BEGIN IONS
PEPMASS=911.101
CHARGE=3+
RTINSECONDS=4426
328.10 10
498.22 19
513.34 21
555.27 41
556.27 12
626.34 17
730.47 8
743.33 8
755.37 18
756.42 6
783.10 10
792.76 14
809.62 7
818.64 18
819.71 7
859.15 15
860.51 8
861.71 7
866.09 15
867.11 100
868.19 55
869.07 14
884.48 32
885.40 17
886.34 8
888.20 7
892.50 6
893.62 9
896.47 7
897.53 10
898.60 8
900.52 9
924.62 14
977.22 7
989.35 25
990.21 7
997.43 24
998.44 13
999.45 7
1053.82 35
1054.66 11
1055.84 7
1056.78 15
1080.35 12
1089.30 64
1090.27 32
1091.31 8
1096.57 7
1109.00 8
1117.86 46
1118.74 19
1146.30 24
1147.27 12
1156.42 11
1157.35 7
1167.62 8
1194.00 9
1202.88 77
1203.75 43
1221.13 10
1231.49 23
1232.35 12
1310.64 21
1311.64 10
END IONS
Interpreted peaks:
m/z 328.10: y3+ +GHD
m/z 498.22: y5+ +GI
m/z 555.27: y6+ +G
m/z 626.34: y7+ +A
m/z 755.37: y8+ +E
m/z 884.48: y9+ +E
m/z 997.43: y10+ +L
m/z 1096.57: y11+ +V
m/z 1167.62: y12+ +A
m/z 977.22: y19++
m/z 1156.42: y23++
m/z 892.50: b9+
m/z 783.10: b15++
m/z 818.64: b16++ +A
m/z 924.62: b18++ +VL
m/z 989.35: b19++ +E
m/z 1053.82: b20++ +E
m/z 1089.30: b21++ +A
m/z 1117.86: b22++ +G
m/z 1146.30: b23++ +G
m/z 1202.88: b24++ +I
m/z 1231.49: b25++ +G
m/z 867.11: b26+++ +H
m/z 809.62: b16-H2O++
m/z 859.15: b17-H2O++
m/z 556.27: y6+ isotope
m/z 756.42: y8+ isotope
m/z 885.40: y9+ isotope
m/z 998.44: y10+ isotope
Call: YGAESLSALATEHYAAVLEEAGGIGHD
Est. probability: 99%
Also possible: none
Bonds covered: 15 of 26

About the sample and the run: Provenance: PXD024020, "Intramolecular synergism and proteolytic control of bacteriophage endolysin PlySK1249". The study covers Streptococcus agalactiae FSL S3-026 and Streptococcus dysgalactiae subsp. equisimilis SK1249. Enzymatic digestion was performed using trypsin. Low-resolution MS/MS; allow 0.5 m/z on fragment masses.